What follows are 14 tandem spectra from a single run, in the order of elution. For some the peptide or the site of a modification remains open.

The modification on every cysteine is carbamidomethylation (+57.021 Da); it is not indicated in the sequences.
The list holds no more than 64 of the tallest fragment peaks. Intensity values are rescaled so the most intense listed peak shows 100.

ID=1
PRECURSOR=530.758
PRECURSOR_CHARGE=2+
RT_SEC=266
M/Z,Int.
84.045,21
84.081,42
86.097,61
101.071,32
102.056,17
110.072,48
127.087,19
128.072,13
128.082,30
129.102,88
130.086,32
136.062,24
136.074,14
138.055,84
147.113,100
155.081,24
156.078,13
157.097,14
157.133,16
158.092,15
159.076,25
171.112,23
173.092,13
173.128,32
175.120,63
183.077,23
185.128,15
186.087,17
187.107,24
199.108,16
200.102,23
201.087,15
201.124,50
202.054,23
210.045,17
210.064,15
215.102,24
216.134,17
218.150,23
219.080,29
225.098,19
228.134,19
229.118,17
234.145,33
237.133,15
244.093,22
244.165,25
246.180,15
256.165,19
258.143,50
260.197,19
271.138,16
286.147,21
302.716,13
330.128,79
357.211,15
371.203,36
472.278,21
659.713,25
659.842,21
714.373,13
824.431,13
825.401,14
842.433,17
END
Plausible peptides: {"AM[+15.9949]QETIHSK": "99%"}
Modifications: oxidation on M2 | Bonds covered: 5 of 8 | Species: Caenorhabditis elegans
Ions assigned:
84.045  E-H2O immonium
84.081  K-NH3 immonium
86.097  L/I immonium
101.071  Q immonium
102.056  E immonium
110.072  H immonium
129.102  y1-H2O
130.086  y1-NH3
147.113  y1
155.081  b2-CH4SO
216.134  y2-H2O
219.080  b2
234.145  y2
371.203  y3
714.373  y6
824.431  y7-H2O
825.401  y7-NH3
842.433  y7

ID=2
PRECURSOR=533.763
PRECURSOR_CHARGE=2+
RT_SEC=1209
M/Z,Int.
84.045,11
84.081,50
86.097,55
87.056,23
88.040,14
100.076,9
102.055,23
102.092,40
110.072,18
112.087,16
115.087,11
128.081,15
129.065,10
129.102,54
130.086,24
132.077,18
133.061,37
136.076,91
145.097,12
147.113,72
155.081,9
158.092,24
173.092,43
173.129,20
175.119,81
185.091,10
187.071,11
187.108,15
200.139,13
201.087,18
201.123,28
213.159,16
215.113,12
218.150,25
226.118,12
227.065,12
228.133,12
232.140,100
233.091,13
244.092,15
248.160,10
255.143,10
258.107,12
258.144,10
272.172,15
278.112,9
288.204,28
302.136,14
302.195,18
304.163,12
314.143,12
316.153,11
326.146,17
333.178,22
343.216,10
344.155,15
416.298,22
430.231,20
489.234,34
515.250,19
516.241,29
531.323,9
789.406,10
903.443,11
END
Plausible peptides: {"YNEEDIRK": "98%"}
Modifications: none | Bonds covered: 5 of 7 | Species: Caenorhabditis elegans
Ions assigned:
84.045  E-H2O immonium
84.081  K-NH3 immonium
86.097  L/I immonium
87.056  N immonium
88.040  D immonium
102.055  E immonium
112.087  R-NH3 immonium
129.102  y1-H2O
130.086  y1-NH3
136.076  Y immonium
147.113  y1
278.112  b2
416.298  y3
531.323  y4
789.406  y6
903.443  y7

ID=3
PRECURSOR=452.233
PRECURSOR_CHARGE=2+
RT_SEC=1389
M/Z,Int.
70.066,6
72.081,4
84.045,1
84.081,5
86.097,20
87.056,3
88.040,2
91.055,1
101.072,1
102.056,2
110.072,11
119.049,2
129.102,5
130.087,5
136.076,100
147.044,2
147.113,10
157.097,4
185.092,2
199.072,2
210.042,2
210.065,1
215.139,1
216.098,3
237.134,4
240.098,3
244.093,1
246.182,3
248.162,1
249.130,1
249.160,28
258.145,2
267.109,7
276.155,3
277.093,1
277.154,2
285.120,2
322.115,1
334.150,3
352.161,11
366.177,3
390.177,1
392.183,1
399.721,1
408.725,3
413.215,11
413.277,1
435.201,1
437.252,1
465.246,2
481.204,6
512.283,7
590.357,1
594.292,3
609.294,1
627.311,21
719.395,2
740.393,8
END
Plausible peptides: {"YLDVHEK": "99%"}
Modifications: none | Bonds covered: 6 of 6 | Species: Caenorhabditis elegans
Ions assigned:
72.081  V immonium
84.045  E-H2O immonium
84.081  K-NH3 immonium
86.097  L/I immonium
88.040  D immonium
102.056  E immonium
110.072  H immonium
129.102  y1-H2O
130.087  y1-NH3
136.076  Y immonium
147.113  y1
237.134  int. VH
249.160  a2
258.145  y2-H2O
267.109  int. HE
276.155  y2
277.154  b2
352.161  int. DVH
366.177  int. VHE
392.183  b3
413.215  y3
465.246  int. LDVH
481.204  int. DVHE
512.283  y4
609.294  y5-H2O
627.311  y5
740.393  y6

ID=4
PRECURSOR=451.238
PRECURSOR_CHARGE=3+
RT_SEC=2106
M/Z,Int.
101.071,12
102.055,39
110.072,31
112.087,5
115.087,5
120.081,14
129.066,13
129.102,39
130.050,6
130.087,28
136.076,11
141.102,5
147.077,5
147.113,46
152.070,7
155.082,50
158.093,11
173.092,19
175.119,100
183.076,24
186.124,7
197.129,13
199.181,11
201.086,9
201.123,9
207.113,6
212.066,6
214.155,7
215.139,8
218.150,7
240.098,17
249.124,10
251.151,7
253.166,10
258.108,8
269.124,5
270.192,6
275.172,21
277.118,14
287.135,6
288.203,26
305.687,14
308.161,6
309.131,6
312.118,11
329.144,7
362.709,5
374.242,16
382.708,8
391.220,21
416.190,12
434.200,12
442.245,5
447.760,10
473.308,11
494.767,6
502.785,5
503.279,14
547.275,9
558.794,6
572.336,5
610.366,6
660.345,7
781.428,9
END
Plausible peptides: {"EAEQLGNHVVGAK": "99%"}
Modifications: none | Bonds covered: 10 of 12 | Species: Caenorhabditis elegans
Ions assigned:
101.071  Q immonium
102.055  a1
110.072  H immonium
129.102  y1-H2O
130.087  y1-NH3
147.113  y1
173.092  a2
183.076  b2-H2O
201.086  b2
201.123  y2-NH3
218.150  y2
275.172  y3
305.687  y6^2
309.131  int. GNH
312.118  b3-H2O
329.144  int. AEQ
362.709  y7^2
374.242  y4
382.708  y8-NH3^2
391.220  y8^2
447.760  y9^2
473.308  y5
503.279  y10-NH3^2
610.366  y6
781.428  y8

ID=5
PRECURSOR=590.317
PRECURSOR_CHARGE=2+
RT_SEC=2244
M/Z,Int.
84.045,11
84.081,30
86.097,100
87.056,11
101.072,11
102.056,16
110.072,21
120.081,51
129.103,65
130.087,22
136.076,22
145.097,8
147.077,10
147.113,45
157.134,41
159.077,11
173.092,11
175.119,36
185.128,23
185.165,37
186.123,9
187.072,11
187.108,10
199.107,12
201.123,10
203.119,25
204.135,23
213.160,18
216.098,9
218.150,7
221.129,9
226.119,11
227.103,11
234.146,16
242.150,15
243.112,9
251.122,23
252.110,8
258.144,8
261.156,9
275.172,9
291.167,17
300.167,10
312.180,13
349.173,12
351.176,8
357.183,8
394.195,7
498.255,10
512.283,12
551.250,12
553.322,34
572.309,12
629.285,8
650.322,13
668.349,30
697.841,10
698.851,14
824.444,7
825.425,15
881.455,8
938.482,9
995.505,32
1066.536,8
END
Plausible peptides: {"LAGGGGVDGAIHR": "99%"}
Modifications: none | Bonds covered: 9 of 12 | Species: Caenorhabditis elegans
Ions assigned:
86.097  L/I immonium
110.072  H immonium
157.134  a2
175.119  y1
185.128  b2
242.150  b3
312.180  y2
498.255  y11^2
512.283  b7
553.322  y5
668.349  y6
824.444  y8
881.455  y9
938.482  y10
995.505  y11
1066.536  y12

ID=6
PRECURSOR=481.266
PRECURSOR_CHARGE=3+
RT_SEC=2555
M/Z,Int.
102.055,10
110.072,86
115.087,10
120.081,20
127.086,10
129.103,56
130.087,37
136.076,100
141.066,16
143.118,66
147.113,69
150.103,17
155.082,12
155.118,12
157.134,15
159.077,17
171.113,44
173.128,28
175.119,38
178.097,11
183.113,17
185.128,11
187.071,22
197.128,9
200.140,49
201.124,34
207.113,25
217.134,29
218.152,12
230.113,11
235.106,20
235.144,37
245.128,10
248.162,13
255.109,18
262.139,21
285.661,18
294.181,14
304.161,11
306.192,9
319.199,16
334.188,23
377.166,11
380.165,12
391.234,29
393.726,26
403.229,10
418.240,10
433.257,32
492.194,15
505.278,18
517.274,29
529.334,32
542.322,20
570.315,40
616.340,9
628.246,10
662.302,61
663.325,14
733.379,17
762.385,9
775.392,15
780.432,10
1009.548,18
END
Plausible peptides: {"VAYVTQNHPIATK": "99%"}
Modifications: none | Bonds covered: 7 of 12 | Species: Caenorhabditis elegans
Ions assigned:
110.072  H immonium
129.103  y1-H2O
130.087  y1-NH3
136.076  Y immonium
143.118  a2
147.113  y1
171.113  b2
248.162  y2
319.199  y3
505.278  y9^2
529.334  y5
780.432  y7
1009.548  y9

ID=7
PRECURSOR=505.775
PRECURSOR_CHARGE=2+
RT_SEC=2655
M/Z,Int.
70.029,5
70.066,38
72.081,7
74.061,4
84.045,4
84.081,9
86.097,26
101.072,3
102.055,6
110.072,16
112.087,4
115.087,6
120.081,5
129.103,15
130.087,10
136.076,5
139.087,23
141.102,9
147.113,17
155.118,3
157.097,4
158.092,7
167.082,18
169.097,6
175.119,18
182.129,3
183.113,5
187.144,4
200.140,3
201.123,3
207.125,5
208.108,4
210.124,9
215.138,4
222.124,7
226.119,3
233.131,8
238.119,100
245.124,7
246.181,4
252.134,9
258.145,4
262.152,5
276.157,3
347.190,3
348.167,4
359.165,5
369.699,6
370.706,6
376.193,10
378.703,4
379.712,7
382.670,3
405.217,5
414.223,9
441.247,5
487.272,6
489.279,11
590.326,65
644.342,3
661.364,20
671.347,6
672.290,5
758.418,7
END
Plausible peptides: {"QVHWLAEK": "90%"}
Modifications: none | Bonds covered: 3 of 7 | Species: Caenorhabditis elegans
Ions assigned:
72.081  V immonium
84.045  E-H2O immonium
84.081  K-NH3 immonium
86.097  L/I immonium
101.072  a1
102.055  E immonium
110.072  H immonium
129.103  y1-H2O
130.087  y1-NH3
147.113  y1
200.140  a2
210.124  b2-H2O
258.145  y2-H2O
276.157  y2
347.190  y3
348.167  b3-NH3

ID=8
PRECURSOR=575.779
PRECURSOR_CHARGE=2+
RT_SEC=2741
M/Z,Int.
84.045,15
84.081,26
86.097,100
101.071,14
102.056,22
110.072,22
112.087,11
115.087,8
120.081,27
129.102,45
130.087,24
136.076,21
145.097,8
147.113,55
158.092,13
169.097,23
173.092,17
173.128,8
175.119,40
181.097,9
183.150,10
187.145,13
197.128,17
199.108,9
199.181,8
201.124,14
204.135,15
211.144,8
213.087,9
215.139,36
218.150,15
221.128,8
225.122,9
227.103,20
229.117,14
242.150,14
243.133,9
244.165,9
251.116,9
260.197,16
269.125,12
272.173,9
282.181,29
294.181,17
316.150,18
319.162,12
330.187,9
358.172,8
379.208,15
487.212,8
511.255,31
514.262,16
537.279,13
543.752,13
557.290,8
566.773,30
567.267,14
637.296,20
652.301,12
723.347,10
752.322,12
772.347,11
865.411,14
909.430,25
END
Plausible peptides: {"ERIDEEFGR": "99%"}
Modifications: none | Bonds covered: 6 of 8 | Species: Caenorhabditis elegans
Ions assigned:
84.045  E-H2O immonium
86.097  L/I immonium
102.056  a1
112.087  R-NH3 immonium
120.081  F immonium
158.092  y1-NH3
175.119  y1
269.125  b2-NH3
379.208  y3
511.255  y8^2
514.262  b4
566.773  prec-H2O^2
567.267  prec-NH3^2
637.296  y5
752.322  y6
772.347  b6
865.411  y7

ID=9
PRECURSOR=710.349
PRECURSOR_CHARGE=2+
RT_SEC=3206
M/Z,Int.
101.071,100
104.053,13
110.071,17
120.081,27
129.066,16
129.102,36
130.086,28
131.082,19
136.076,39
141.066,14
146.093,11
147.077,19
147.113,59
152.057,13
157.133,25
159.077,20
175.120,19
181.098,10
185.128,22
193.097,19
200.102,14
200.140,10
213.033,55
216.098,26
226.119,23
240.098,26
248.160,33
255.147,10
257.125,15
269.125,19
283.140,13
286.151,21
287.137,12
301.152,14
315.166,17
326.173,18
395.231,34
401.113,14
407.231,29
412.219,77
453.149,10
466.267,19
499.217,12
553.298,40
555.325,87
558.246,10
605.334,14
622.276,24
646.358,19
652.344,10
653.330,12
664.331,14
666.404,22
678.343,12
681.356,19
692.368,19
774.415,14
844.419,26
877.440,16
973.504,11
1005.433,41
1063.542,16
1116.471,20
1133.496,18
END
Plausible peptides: {"MPQSVSGQPTPYK": "70%"}
Ions assigned:
101.071  Q immonium
104.053  M immonium
129.102  y1-H2O
130.086  y1-NH3
136.076  Y immonium
147.113  y1
407.231  y3
605.334  y5
877.440  y8
1063.542  y10

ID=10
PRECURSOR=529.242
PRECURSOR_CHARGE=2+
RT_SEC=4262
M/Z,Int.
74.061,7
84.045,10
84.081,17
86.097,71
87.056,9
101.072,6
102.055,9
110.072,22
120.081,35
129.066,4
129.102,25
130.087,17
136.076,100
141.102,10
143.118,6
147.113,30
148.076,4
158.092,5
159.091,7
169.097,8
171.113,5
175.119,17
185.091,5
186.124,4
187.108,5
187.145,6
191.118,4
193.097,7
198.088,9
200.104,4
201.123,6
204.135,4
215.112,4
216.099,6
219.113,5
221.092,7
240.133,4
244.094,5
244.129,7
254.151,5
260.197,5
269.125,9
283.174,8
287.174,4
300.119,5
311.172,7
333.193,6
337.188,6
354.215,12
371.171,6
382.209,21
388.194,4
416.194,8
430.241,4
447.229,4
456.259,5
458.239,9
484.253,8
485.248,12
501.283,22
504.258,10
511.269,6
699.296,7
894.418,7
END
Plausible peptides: {"YGNFENWK": "95%"}
Modifications: none | Bonds covered: 5 of 7 | Species: Caenorhabditis elegans
Ions assigned:
84.045  E-H2O immonium
84.081  K-NH3 immonium
87.056  N immonium
102.055  E immonium
120.081  F immonium
129.102  y1-H2O
130.087  y1-NH3
136.076  Y immonium
147.113  y1
159.091  W immonium
193.097  a2
221.092  b2
333.193  y2
447.229  y3
894.418  y7

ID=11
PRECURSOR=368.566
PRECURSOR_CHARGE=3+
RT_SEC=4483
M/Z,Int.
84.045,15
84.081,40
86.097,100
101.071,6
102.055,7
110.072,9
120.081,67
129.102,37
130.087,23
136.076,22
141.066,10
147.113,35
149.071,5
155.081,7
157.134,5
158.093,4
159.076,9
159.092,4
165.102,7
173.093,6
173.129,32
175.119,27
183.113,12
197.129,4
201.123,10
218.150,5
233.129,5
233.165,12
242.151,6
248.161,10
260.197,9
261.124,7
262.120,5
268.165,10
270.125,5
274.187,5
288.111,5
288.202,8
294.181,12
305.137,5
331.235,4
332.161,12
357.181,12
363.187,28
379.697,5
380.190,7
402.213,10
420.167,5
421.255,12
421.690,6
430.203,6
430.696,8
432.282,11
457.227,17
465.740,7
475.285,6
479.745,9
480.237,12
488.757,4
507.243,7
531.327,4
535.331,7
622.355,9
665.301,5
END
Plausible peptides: {"KVPYALTAIK": "90%"}
Modifications: none | Bonds covered: 4 of 9 | Species: Caenorhabditis elegans
Ions assigned:
84.081  K-NH3 immonium
86.097  L/I immonium
129.102  y1-H2O
130.087  y1-NH3
136.076  Y immonium
147.113  y1
260.197  y2
331.235  y3
332.161  int. PYA
432.282  y4

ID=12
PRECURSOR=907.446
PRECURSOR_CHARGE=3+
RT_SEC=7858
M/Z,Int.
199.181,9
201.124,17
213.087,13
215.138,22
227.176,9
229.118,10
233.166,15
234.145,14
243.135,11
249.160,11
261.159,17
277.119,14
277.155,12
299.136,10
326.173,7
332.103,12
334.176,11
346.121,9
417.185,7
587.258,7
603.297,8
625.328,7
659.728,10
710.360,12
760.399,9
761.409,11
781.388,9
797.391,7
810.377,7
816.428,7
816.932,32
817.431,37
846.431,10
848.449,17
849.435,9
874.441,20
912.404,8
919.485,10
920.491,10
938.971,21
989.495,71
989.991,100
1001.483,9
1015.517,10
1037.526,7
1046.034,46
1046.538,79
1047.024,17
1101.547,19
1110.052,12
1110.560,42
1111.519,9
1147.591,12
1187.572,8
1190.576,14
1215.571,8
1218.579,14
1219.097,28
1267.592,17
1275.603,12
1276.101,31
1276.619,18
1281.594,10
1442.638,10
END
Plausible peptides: {"AVNGCQLTEDLTTLSVGDRTEVGER": "90%"}
Modifications: only the fixed ones | Bonds covered: 10 of 24 | Species: Caenorhabditis elegans
Ions assigned:
332.103  int. NGC
346.121  int. TED
760.399  y14^2
816.932  y15^2
817.431  y15^2 13C
846.431  y7
874.441  y16^2
938.971  y17^2
989.495  y18^2
989.991  y18^2 13C
1001.483  y9-NH3
1037.526  y19-NH3^2
1046.034  y19^2
1046.538  y19^2 13C
1101.547  y20-NH3^2
1110.052  y20^2
1187.572  y11-NH3
1218.579  y22^2
1275.603  y23^2
1276.101  y23^2 13C

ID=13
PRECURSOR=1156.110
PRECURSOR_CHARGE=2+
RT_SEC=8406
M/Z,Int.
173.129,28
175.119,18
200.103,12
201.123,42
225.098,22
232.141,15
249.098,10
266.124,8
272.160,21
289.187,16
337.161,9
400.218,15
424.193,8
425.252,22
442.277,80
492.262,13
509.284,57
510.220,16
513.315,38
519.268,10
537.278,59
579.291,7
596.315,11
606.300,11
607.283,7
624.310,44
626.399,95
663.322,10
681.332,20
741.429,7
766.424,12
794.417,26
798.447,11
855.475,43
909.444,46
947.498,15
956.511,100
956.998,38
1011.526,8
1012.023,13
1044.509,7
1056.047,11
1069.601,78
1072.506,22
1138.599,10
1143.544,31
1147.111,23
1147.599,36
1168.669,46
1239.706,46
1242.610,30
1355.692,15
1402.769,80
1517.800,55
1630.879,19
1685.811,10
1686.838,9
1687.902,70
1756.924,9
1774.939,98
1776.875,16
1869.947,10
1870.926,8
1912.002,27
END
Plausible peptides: {"SLAQHSGLDYAVLTGGDIAPLGR": "99%"}
Modifications: none | Bonds covered: 20 of 22 | Species: Caenorhabditis elegans
Ions assigned:
173.129  a2
175.119  y1
200.103  int. AQ
201.123  b2
225.098  int. HS
232.141  y2
266.124  int. QH
272.160  b3
337.161  int. AQH
400.218  b4
424.193  int. AQHS
425.252  y4-NH3
442.277  y4
509.284  a5
513.315  y5
519.268  b5-H2O
537.278  b5
596.315  a6
606.300  b6-H2O
607.283  b6-NH3
624.310  b6
626.399  y6
663.322  b7-H2O
681.332  b7
741.429  y7
766.424  a8
794.417  b8
798.447  y8
855.475  y9
909.444  b9
947.498  y19-H2O^2
956.511  y10
1011.526  y20-H2O^2
1012.023  y20-NH3^2
1044.509  a10
1056.047  y21^2
1069.601  y11
1072.506  b10
1143.544  b11
1147.111  prec-H2O^2
1147.599  prec-NH3^2
1168.669  y12
1239.706  y13
1242.610  b12
1355.692  b13
1402.769  y14
1517.800  y15
1630.879  y16
1685.811  b17
1687.902  y17
1756.924  y18-H2O
1774.939  y18
1869.947  b19
1912.002  y19

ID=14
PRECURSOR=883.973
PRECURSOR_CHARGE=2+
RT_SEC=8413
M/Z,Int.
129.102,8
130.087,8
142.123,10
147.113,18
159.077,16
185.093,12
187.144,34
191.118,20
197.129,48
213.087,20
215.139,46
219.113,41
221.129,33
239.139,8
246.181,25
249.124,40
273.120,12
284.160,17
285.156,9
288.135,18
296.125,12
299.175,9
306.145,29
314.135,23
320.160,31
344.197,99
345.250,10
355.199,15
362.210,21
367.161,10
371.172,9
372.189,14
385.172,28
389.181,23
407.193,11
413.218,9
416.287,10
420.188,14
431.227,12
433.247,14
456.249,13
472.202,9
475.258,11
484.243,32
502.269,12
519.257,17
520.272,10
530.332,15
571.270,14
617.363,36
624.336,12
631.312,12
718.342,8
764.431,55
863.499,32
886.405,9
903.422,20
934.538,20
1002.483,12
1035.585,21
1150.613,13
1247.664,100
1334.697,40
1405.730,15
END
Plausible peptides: {"LTFASPDTAVFSNAVVK": "99%"}
Modifications: none | Bonds covered: 15 of 16 | Species: Caenorhabditis elegans
Ions assigned:
129.102  y1-H2O
130.087  y1-NH3
147.113  y1
159.077  int. AS
185.093  int. SP
187.144  a2
191.118  int. FA-CO
197.129  b2-H2O
213.087  int. PD
215.139  b2
219.113  int. FA
221.129  int. TF-CO
246.181  y2
249.124  int. TF
273.120  int. SNA
285.156  int. NAV
288.135  int. FAS-H2O
296.125  int. PDT-H2O
306.145  int. FAS
314.135  int. PDT
320.160  int. TFA
344.197  b3-H2O
345.250  y3
362.210  b3
372.189  int. SNAV
385.172  int. PDTA
407.193  int. TFAS
416.287  y4
420.188  int. FSNA
433.247  b4
484.243  int. PDTAV
502.269  b5-H2O
520.272  b5
530.332  y5
617.363  y6
624.336  y12^2
631.312  int. PDTAVF
764.431  y7
863.499  y8
934.538  y9
1035.585  y10
1150.613  y11
1247.664  y12
1334.697  y13
1405.730  y14

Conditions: The study covers Caenorhabditis elegans and Homo sapiens. Digest: trypsin. MS2 spectra: HCD, acquired on Q Exactive HF.